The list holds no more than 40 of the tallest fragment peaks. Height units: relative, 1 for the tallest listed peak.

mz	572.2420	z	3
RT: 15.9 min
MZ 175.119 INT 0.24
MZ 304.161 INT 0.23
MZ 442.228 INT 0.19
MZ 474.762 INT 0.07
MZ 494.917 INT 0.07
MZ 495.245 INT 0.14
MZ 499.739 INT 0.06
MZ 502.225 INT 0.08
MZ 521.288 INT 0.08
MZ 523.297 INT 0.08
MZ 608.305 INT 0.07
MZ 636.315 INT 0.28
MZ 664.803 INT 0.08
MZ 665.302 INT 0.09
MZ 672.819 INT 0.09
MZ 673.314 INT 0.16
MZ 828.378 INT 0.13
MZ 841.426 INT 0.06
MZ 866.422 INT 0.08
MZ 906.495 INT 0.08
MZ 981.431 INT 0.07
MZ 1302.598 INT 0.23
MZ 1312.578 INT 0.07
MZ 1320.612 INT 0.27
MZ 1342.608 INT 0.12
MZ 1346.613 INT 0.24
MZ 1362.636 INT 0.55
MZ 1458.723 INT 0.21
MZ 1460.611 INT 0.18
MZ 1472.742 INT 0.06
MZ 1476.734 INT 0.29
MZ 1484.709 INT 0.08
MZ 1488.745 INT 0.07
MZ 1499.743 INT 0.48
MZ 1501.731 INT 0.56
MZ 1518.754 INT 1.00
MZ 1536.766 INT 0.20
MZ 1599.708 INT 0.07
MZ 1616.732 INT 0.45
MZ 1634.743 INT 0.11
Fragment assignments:
- 175.119: y1 +R
- 304.161: y2 +E
- 521.288: b2 +(tmtpro)-SE
- 636.315: b3 +D
- 474.762: b5++ +RR
- 502.225: y4-H3PO4
- 981.431: y7-H3PO4
Match: (tmtpro)-SEDRRS(ph)S(ph)EER (90%)
Modifications: a TMTpro tag on the N-terminus, phosphorylation on S6 and phosphorylation on S7
Molecular formula: C54[13C]7H106N20[15N]2O31P2
Monoisotopic mass: 1713.7045 Da
Precursor mass error: -0.2 ppm
Cleavages seen: 5 of 9
From protein: Putative RNA-binding protein Luc7-like 2 (Luc7l2, Q7TNC4)
Residues: 378-387
Measured neutral mass: 1713.704 Da

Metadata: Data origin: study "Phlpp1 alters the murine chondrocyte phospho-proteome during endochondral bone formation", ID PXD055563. In terms of species, the sample is from Mus musculus. Conditions of this sample: material: chondrocytes; extract: phosphopeptide enriched (Fe-NTA); fraction: 07. Digestion of the proteins employed trypsin. The mass spectrometer used for acquisition was Orbitrap Fusion Lumos.